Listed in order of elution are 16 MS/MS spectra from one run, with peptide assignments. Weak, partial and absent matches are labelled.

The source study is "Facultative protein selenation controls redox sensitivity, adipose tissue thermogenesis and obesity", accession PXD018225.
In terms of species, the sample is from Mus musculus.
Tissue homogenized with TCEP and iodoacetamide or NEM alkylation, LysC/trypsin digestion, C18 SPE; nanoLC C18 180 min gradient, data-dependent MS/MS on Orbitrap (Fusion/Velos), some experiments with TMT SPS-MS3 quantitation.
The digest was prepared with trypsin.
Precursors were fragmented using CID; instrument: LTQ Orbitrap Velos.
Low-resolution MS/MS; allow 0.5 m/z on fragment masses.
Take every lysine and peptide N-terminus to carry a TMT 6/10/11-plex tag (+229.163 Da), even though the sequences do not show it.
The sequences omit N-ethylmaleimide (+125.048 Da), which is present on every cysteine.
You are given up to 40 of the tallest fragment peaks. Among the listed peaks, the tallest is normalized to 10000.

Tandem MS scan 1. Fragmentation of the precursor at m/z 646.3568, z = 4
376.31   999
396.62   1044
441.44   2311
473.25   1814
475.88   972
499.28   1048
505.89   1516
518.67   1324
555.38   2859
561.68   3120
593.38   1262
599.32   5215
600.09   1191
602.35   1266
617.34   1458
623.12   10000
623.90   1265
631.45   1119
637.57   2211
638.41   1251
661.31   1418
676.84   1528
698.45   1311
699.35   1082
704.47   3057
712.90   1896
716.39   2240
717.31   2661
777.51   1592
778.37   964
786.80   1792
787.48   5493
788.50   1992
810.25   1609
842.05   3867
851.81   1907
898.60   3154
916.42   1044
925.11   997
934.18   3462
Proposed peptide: EPVPSAAEGKEELAD[Dehydrated]ENK
Reliability: 75%
Other candidates: EPVPSAAEGKEELADE[Dehydrated]NK - 15%
The doubt is over which residue is modified.
Organism: Mus musculus
Matched peaks (best match): y1 at 376.31 | y4 at 716.39 | y5 at 787.48 | y11++ at 851.81 | b3 at 555.38 | b10++ at 712.90 | b11++ at 777.51 | b12++ at 842.05 | b13++ at 898.60 | b14++ at 934.18 | y3-NH3 at 602.35 | y5 isotope at 788.50

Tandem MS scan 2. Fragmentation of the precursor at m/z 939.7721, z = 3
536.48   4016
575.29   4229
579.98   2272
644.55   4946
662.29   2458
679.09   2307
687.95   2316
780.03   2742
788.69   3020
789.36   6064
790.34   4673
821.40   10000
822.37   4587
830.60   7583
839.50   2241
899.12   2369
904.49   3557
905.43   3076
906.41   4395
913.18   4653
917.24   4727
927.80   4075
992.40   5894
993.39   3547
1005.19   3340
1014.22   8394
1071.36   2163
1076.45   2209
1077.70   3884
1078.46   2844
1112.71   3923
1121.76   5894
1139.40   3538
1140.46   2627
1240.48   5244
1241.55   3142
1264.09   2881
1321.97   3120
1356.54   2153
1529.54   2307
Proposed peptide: MNFQAIHSESSDTFSDQSPTMAR picked at isotope +1
Reliability: 99%
Backbone bonds with an ion: 12 of 22; Organism: Mus musculus
Matched peaks: y5 at 575.29 | y6 at 662.29 | y7 at 790.34 | y9 at 992.40 | y10 at 1139.40 | y11 at 1240.48 | y14 at 1529.54 | b5 at 821.40 | b7++ at 536.48 | b8++ at 579.98 | b9++ at 644.55 | b10++ at 687.95 | b12++ at 789.36 | b13++ at 839.50 | b14++ at 913.18 | b16++ at 1014.22 | b18++ at 1121.76 | b22++ at 1321.97 | b10-H2O at 1356.54 | b12-H2O++ at 780.03 | b5 isotope at 822.37 | y9 isotope at 993.39 | y10 isotope at 1140.46 | y11 isotope at 1241.55

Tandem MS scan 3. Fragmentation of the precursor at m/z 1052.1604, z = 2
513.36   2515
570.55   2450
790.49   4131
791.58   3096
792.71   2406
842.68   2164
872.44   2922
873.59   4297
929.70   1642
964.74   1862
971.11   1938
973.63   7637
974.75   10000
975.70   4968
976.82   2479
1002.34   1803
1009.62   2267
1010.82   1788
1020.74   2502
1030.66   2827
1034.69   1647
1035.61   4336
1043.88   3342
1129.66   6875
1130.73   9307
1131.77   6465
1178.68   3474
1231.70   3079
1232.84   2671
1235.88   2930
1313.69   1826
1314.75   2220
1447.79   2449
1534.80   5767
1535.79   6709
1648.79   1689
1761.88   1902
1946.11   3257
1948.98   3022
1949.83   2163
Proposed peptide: LLLSSETPIEGKK picked at isotope +1
Reliability: 55%
Other candidates: none of these - 45%
Matched peaks: y3 at 790.49 | y6 at 1129.66 | b6 at 872.44 | b7 at 973.63

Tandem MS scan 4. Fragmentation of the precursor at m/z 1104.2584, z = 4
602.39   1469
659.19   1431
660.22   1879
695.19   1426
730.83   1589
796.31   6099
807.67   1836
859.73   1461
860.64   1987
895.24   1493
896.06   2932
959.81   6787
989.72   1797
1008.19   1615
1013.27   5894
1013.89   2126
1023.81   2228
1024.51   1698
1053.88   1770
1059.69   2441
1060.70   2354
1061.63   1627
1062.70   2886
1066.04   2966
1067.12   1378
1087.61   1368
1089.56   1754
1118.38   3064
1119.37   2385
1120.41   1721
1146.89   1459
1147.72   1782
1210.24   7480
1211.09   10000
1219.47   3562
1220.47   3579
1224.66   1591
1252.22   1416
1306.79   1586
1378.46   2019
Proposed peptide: NPHVQQAAQNAAMGAAQGAMNQPQTQYSATPNYTYSNEM picked at isotope +1
Reliability: 45%
Other candidates: NPHVQQAAQN[Deamidated]AAMGAAQGAMNQPQTQYSATPNYTYSNEM - 15%; N[Deamidated]PHVQQAAQNAAMGAAQGAMNQPQTQYSATPNYTYSNEM - 5%; NPHVQQ[Deamidated]AAQNAAMGAAQGAMNQPQTQYSATPNYTYSNEM - 5%; none of these - 30%
Matched peaks (best match): y9 at 1118.38 | y10 at 1219.47 | b9++ at 602.39 | b11++ at 695.19 | b13++ at 796.31 | b17++ at 959.81 | b19++ at 1023.81 | b22++ at 1210.24 | y9 isotope at 1119.37

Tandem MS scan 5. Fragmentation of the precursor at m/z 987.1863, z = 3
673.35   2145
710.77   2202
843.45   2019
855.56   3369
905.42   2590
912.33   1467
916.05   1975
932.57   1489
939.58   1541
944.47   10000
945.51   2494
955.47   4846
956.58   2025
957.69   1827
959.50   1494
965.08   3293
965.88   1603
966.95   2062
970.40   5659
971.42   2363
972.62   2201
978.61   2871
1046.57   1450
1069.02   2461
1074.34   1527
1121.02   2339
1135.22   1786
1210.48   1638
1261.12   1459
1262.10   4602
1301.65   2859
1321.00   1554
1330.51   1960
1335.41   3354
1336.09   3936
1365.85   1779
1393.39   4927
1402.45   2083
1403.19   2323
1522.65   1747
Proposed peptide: AHPRPPLPPGTSPASTFLGEVASGDDR picked at isotope +1
Reliability: 50%
Other candidates: none of these - 50%
Matched peaks: y9 at 905.42 | y17++ at 855.56 | y19++ at 932.57 | y25++ at 1261.12 | b20++ at 1121.02 | b25++ at 1335.41 | b4-H2O at 673.35

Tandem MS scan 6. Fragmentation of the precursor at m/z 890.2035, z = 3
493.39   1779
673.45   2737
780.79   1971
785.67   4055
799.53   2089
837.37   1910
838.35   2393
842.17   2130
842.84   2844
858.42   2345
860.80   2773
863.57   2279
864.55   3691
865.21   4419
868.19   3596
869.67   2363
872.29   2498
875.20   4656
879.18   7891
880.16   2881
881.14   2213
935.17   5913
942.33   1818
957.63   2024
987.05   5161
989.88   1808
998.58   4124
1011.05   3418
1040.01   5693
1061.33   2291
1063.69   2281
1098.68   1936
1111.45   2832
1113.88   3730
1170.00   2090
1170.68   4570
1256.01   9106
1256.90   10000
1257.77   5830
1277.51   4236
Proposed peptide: VLKGEIPWSQELRPEAK picked at isotope +1
Reliability: 99%
Backbone bonds with an ion: 8 of 16
Matched peaks: y4 at 673.45 | y11++ at 785.67 | y12++ at 842.17 | y14++ at 935.17 | y15++ at 1113.88 | y16++ at 1170.00 | y16+++ at 780.79 | b3 at 799.53 | b5++ at 493.39 | b6 at 1098.68 | b11++ at 863.57 | b13++ at 998.58 | b15++ at 1111.45 | a5 at 957.63

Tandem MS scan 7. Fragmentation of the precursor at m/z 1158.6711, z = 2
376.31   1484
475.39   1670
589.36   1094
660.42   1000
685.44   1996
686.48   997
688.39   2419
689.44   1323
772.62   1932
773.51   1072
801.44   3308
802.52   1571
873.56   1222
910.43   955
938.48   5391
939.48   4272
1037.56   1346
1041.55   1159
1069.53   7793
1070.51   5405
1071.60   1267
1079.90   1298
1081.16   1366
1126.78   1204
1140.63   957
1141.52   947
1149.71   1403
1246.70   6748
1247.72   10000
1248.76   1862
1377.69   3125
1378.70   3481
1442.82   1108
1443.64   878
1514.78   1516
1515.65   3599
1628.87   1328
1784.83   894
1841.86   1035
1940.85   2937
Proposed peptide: SSQGVLHMPLYTSPIVK picked at isotope +1
Reliability: 99%
Backbone bonds with an ion: 9 of 16; Organism: Mus musculus
Matched peaks: y2 at 475.39 | y4 at 685.44 | y6 at 873.56 | y8 at 1149.71 | y9 at 1246.70 | y10 at 1377.69 | y11 at 1514.78 | b4 at 589.36 | b5 at 688.39 | b6 at 801.44 | b7 at 938.48 | b8 at 1069.53 | b11 at 1442.82 | a5 at 660.42 | a7 at 910.43 | a8 at 1041.55 | y1 or a2 at 376.31 | y5 or b12++ at 772.62 | y4 isotope at 686.48 | b5 isotope at 689.44 | b6 isotope at 802.52 | b8 isotope at 1070.51 | b11 isotope at 1443.64

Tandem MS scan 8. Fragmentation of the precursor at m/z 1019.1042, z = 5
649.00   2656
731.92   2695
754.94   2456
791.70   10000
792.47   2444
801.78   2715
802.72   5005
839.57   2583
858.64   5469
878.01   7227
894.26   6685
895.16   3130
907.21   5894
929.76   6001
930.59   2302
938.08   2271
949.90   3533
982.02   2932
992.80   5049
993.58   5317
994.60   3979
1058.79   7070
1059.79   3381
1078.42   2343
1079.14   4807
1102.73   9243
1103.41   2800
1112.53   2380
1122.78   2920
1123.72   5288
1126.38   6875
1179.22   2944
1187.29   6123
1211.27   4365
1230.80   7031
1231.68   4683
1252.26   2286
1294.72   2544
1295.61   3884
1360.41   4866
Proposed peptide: QREEQLVSFDSHEEWNQMQSQEEEAAITEQDLELIKER picked at isotope +1
Reliability: 45%
Other candidates: QR[Deamidated]EEQLVSFDSHEEWNQMQSQEEEAAITEQDLELIKER - 10%; Q[Deamidated]REEQLVSFDSHEEWNQMQSQEEEAAITEQDLELIKER - 5%; none of these - 40%
Matched peaks (best match): y12++ at 858.64 | y14++ at 929.76 | y16++ at 1058.79 | y19++ at 1230.80 | y20++ at 1294.72 | y21++ at 1360.41 | b7 at 1112.53 | b16++ at 1122.78 | b18++ at 1252.26 | b19+++ at 878.01 | b22+++ at 992.80 | y22+++ or b21+++ at 949.90

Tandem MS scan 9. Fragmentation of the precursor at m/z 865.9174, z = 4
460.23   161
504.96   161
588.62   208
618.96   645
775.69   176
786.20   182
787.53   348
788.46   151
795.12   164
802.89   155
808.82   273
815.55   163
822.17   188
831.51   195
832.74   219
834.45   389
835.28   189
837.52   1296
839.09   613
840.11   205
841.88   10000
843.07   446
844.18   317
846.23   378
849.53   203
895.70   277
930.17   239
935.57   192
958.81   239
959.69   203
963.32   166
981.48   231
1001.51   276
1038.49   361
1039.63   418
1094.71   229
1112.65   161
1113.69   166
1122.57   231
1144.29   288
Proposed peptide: INPLFGHLDMHS[Phospho]GGQSGPMHGFGFGLPTSR
Reliability: 55%
Other candidates: INPLFGHLDMHSGGQS[Phospho]GPMHGFGFGLPTSR - 25%; none of these - 20%
The doubt is over which residue is modified.
Organism: Mus musculus
Matched peaks (best match): y8 at 834.45 | y9 at 981.48 | y10 at 1038.49 | b9++ at 618.96 | y19-H3PO4++ at 930.17 | b12-H3PO4++ at 787.53 | b19-H3PO4++ at 1094.71 | precursor-H3PO4++++ at 841.88 | y8 isotope at 835.28

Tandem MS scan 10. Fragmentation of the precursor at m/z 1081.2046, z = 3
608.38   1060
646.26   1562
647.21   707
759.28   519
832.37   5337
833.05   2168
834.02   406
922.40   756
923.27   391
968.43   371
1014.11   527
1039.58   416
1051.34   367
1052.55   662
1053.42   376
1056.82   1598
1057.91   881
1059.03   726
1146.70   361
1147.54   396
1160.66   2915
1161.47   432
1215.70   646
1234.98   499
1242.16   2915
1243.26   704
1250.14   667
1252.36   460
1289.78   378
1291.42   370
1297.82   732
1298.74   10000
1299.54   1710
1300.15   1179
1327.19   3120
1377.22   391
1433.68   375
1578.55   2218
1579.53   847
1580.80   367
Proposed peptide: T[Phospho]PSLLEQEVKPSTELEYLGPDEND
Reliability: 65%
Other candidates: TPS[Phospho]LLEQEVKPSTELEYLGPDEND - 20%; none of these - 15%
The doubt is over which residue is modified.
Organism: Mus musculus
Matched peaks (best match): y6 at 646.26 | y7 at 759.28 | y8 at 922.40 | y9 at 1051.34 | y14 at 1578.55 | y15++ at 968.43 | y18++ at 1146.70 | b14++ at 1039.58 | b16++ at 1160.66 | b17++ at 1242.16 | b18++ at 1298.74 | b19++ at 1327.19 | y10-NH3 at 1147.54 | b18-H3PO4++ at 1250.14 | b10++ or b11-H3PO4++ at 832.37 | y6 isotope at 647.21 | y8 isotope at 923.27 | y14 isotope at 1579.53

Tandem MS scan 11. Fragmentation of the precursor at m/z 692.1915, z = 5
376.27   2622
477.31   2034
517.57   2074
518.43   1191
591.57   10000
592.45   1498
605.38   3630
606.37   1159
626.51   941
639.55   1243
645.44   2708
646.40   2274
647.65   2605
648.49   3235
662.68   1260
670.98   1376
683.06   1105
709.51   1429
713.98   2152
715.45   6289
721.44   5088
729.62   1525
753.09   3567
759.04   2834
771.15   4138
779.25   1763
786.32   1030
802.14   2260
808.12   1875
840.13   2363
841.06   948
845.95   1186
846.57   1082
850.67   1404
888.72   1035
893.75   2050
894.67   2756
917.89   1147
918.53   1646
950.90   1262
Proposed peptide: TSVQFQNFLPTVVHPGDLQTQLAVQTK picked at isotope +2
Reliability: 80%
Other candidates: none of these - 20%
Matched peaks: y1 at 376.27 | y2 at 477.31 | y3 at 605.38 | y18+++ at 721.44 | b4 at 645.44 | b13++ or y21+++ at 845.95 | y6 or y22+++ at 888.72 | y3 isotope at 606.37

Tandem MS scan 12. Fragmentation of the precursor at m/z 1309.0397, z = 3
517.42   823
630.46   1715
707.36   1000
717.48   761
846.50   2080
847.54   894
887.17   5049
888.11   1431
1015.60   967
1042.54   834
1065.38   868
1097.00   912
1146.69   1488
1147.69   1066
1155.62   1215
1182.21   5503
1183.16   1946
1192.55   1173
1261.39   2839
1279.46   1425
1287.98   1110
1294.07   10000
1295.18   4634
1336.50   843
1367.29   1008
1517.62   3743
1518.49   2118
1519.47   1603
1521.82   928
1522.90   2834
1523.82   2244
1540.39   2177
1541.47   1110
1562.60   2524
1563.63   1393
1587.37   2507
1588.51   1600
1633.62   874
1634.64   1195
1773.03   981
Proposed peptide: STVLSEPVLFLKPSTAYAPEGSPVLM[Oxidation]PAYCR picked at isotope +2
Reliability: 45%
Other candidates: STVLSEPVLFLKPSTAYAPEGSPVLMP[Oxidation]AYCR picked at isotope +2 - 40%; none of these - 15%
The doubt is over which residue is modified.
Organism: Mus musculus
Matched peaks (best match): b3 at 517.42 | b4 at 630.46 | b5 at 717.48 | b6 at 846.50 | b8 at 1042.54 | b9 at 1155.62 | b12 at 1773.03 | b12++ at 887.17 | b16++ at 1065.38 | b17++ at 1146.69 | b18++ at 1182.21 | b22++ at 1367.29 | b25++ at 1521.82 | b6 isotope at 847.54

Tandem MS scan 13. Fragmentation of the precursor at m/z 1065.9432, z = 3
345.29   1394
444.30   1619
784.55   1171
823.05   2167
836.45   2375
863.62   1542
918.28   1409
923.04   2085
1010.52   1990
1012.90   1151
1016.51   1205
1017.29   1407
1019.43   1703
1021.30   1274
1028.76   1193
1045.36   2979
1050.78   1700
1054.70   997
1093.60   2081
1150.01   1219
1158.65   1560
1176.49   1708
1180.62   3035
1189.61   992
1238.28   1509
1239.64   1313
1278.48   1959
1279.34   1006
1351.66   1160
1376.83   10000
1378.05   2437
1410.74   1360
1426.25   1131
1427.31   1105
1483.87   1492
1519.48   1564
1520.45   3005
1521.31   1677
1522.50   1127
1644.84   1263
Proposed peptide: DVPVGSIICITVEKPQD[Dehydrated]IEAFK
Reliability: 75%
Other candidates: DVPVGSIICITVE[Dehydrated]KPQDIEAFK - 5%; none of these - 20%
The doubt is over which residue is modified.
Matched peaks (best match): y5 at 836.45 | y8 at 1158.65 | y10 at 1644.84 | y10++ at 823.05 | y12++ at 923.04 | y14++ at 1093.60 | y15++ at 1150.01 | y20++ at 1376.83 | y20+++ at 918.28 | y21++ at 1426.25 | b1 at 345.29 | b2 at 444.30 | b6 at 784.55 | b8 at 1010.52 | b10 at 1351.66 | b14++ at 1019.43 | b17++ at 1180.62 | b21++ at 1410.74 | y11-H2O++ at 863.62

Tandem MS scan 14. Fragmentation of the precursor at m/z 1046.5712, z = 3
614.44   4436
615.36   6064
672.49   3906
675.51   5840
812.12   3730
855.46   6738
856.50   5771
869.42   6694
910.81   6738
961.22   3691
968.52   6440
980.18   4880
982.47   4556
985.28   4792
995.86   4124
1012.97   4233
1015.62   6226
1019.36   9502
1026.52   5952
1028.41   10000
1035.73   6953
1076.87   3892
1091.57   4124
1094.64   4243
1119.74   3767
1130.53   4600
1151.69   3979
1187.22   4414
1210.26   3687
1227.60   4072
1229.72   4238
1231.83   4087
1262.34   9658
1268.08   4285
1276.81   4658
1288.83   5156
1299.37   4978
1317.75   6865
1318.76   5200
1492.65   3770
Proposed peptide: VAVDGLALNFYEGQITSFLGHNGAGK picked at isotope +1
Reliability: 90%
Backbone bonds with an ion: 11 of 25; Organism: Mus musculus
Matched peaks: y7 at 869.42 | y8 at 982.47 | y11 at 1317.75 | y17++ at 1028.41 | y22++ at 1262.34 | b4 at 614.44 | b7 at 855.46 | b8 at 968.52 | b10 at 1229.72 | b15++ at 910.81 | b16++ at 961.22 | b21++ at 1231.83 | b22++ at 1288.83 | y11 isotope at 1318.76

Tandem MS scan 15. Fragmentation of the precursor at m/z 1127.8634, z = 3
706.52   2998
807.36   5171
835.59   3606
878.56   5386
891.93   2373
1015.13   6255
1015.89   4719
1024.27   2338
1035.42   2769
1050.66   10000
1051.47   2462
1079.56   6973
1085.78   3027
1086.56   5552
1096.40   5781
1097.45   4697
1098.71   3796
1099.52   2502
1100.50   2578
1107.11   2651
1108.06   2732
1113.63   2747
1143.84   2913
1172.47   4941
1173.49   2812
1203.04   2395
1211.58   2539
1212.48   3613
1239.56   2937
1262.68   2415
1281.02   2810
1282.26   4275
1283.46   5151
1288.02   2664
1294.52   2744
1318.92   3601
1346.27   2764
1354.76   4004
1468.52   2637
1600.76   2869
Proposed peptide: FTLDCTHPVEDGIMDAAN[Deamidated]FEQFLQER
Reliability: 35%
Other candidates: FTLDCTHPVEDGIMDAANFEQ[Deamidated]FLQER - 25%; FTLDCTHPVEDGIMDAANFEQFLQ[Deamidated]ER - 20%; none of these - 20%
The doubt is over which residue is modified.
Organism: Mus musculus
Matched peaks (best match): y8 at 1096.40 | y9 at 1211.58 | y12 at 1468.52 | b4 at 706.52 | b6 at 1035.42 | b7 at 1172.47 | b12++ at 835.59 | b13++ at 891.93 | b15++ at 1015.13 | b16++ at 1050.66 | b17++ at 1085.78 | b18++ at 1143.84 | y8 isotope at 1097.45 | b7 isotope at 1173.49

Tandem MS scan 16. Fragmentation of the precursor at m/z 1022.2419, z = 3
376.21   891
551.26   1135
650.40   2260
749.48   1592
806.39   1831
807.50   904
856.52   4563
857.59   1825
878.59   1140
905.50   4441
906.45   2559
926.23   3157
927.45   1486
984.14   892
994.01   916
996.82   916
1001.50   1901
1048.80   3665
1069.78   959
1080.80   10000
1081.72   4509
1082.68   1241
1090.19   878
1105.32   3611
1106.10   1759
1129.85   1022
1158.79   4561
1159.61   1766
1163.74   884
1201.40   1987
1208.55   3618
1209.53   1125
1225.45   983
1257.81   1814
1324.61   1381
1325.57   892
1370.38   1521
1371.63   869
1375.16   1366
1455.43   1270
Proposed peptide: SYAVVGVPPDVMGIGPAYAIPAALQK, carrying a sodium ion in place of a proton (+21.982 Da) at an undetermined site
Reliability: 40%
Other candidates: none of these - 60%
Matched peaks: y1 at 376.21 | y6 at 856.52 | y19++ at 1080.80 | y21++ at 1158.79 | y22++ at 1208.55 | y23++ at 1257.81 | y25++ at 1375.16 | b3 at 551.26 | b4 at 650.40 | b5 at 749.48 | b6 at 806.39 | b7 at 905.50 | b19++ at 1048.80 | b20++ at 1105.32 | b6 isotope at 807.50 | y6 isotope at 857.59 | b7 isotope at 906.45